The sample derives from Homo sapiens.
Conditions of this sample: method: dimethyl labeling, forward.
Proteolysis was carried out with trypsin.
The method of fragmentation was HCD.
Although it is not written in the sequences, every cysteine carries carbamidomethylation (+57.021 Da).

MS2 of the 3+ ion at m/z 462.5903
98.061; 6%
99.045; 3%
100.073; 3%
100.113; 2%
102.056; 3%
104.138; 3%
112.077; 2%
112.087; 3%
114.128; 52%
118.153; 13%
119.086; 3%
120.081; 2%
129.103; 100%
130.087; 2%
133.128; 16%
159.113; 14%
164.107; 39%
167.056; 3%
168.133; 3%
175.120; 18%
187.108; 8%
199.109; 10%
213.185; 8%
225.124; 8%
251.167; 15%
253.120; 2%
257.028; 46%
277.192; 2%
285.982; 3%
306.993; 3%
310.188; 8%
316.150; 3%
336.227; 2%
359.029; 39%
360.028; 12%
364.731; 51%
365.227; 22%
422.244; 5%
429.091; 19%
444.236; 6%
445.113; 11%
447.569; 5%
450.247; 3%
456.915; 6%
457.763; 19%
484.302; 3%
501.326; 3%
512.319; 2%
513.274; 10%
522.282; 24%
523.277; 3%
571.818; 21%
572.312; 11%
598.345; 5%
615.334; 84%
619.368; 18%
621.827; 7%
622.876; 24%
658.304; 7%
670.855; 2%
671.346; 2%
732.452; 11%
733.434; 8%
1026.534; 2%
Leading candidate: (carb)-LSVEADINGLRR
Confidence: 99%
Mods: carbamylation on the N-terminus; Chemical formula: C57H100N20O20; Taxon: Homo sapiens; Residues the ladder does not order: I7-N8, G9-R11
Peak annotations: 129.103 a1, 615.334 y11 2+, 364.731 y6 2+, 522.282 y9 2+, 571.818 y10 2+, 457.763 y8 2+, 175.120 y1, 251.167 y4 2+, 159.113 internal-SV-CO, 513.274 y9-H2O 2+, 187.108 internal-SV, 658.304 b6, 456.915 parent-NH3 3+, 598.345 y5-NH3, 422.244 y7 2+, 112.087 imm(R-NH3), 316.150 internal-SVE, 501.326 y4, 484.302 y4-NH3, 102.056 imm(E), 1026.534 y9-NH3